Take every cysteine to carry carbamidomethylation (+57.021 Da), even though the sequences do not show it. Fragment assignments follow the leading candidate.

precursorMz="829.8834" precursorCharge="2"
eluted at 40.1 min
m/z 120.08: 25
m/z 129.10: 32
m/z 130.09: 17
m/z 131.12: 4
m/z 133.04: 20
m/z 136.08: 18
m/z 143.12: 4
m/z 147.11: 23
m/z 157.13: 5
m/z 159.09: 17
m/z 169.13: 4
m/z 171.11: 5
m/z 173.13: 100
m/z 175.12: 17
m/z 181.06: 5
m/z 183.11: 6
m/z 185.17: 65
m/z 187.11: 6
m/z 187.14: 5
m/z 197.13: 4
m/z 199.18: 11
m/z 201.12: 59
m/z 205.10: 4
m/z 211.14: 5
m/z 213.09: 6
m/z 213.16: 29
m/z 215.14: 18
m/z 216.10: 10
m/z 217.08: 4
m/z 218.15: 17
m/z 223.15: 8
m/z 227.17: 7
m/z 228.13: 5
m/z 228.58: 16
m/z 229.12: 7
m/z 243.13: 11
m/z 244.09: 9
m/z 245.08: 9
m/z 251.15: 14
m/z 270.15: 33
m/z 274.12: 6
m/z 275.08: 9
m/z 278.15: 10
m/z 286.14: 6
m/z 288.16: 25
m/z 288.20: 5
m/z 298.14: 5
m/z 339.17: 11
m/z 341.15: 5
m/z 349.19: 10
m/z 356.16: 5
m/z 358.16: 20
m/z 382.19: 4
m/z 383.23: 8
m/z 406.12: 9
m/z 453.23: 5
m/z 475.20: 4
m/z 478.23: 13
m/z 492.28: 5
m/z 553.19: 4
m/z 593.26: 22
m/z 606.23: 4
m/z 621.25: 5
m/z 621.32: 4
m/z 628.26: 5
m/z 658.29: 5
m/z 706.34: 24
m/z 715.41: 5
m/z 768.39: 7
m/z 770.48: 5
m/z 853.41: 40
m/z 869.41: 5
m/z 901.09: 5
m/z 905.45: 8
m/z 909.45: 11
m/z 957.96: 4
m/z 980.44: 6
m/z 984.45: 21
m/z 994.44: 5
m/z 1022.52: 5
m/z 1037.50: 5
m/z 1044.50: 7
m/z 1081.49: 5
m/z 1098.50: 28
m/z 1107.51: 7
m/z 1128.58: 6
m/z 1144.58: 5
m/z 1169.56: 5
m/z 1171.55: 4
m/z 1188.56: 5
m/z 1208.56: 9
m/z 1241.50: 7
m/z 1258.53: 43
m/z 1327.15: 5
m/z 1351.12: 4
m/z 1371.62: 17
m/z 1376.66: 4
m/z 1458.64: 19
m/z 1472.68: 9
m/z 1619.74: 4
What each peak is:
| m/z | ion |
|---|---|
| 147.11 | y1 +K |
| 218.15 | y2 +A |
| 349.19 | y3 +M |
| 478.23 | y4 +E |
| 593.26 | y5 +D |
| 706.34 | y6 +L |
| 853.41 | y7 +F |
| 984.45 | y8 +M |
| 1098.50 | y9 +N |
| 1258.53 | y10 +C |
| 1371.62 | y11 +L |
| 1458.64 | y12 +S |
| 201.12 | b2 +SL |
| 288.16 | b3 +S |
| 129.10 | y1-H2O |
| 130.09 | y1-NH3 |
| 1241.50 | y10-NH3 |
| 621.25 | y10-NH3(2+) |
| 183.11 | b2-H2O |
| 270.15 | b3-H2O |
| 383.23 | b4-H2O |
| 658.29 | b6-NH3 |
| 173.13 | a2 |
| 217.08 | internal DE-CO |
| 229.12 | internal LD |
| 245.08 | internal DE |
| 274.12 | internal LC |
| 275.08 | internal CN |
| 358.16 | internal LDE |
| 406.12 | internal CNM |
| 475.20 | internal SLCN |
| 553.19 | internal CNMF |
| 120.08 | imm(F) |
| 133.04 | imm(C(cam)) |
Proposed sequence: SLSLCNMFLDEMAK, near certain
Modified residues: only the fixed ones
Elemental formula: C70H115N17O23S3
Theoretical neutral mass: 1657.7514 Da
Precursor mass error: +0.5 ppm
Matched intensity: 56%
Organism: Homo sapiens
Neutral mass: 1657.752 Da

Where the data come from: Species: Homo sapiens. Recorded for this sample: material: stress granule immunoprecipitate; genotype: FUS P525L; treatment: anti-GFP pull-down (GFP-G3BP1); stress: sodium arsenite 0.5 mM. Digested with trypsin. The peptide ions were fragmented by HCD; the mass spectrometer was Orbitrap Exploris 480.